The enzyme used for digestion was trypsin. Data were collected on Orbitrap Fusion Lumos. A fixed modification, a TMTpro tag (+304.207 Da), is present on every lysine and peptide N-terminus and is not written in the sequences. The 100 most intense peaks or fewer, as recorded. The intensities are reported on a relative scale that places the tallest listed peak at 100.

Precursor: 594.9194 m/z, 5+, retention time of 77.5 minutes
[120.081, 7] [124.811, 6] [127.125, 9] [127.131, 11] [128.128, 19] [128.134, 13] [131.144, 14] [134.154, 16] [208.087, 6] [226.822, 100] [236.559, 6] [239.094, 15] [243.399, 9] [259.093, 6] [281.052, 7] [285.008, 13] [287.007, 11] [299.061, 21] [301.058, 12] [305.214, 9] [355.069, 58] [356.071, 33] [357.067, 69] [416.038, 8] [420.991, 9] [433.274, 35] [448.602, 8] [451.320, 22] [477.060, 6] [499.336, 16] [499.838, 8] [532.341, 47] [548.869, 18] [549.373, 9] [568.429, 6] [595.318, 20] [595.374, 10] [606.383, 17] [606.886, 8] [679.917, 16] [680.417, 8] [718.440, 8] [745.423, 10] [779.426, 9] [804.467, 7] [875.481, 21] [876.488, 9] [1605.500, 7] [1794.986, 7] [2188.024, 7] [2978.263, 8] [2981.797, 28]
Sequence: QVIDDM(ox)ATDATMFDVNKK
Estimated confidence: 0.60
Could also be: QVIDDMATDATM(ox)FDVNKK - 0.30
The doubt is over which residue is modified.
Labelled peaks (first sequence): [(120.08, "immonium F"), (127.13, "tag reporter"), (127.13, "tag reporter"), (128.13, "tag reporter"), (128.13, "tag reporter"), (131.14, "tag reporter"), (134.15, "tag reporter"), (305.21, "cleaved tag"), (433.27, "b1"), (451.32, "y1"), (499.34, "y3++"), (499.84, "y3++ isotope"), (532.34, "b2"), (548.87, "y4++"), (549.37, "y4++ isotope"), (606.38, "y5++"), (606.89, "y5++ isotope"), (679.92, "y6++"), (680.42, "y6++ isotope"), (875.48, "b5"), (876.49, "b5 isotope")]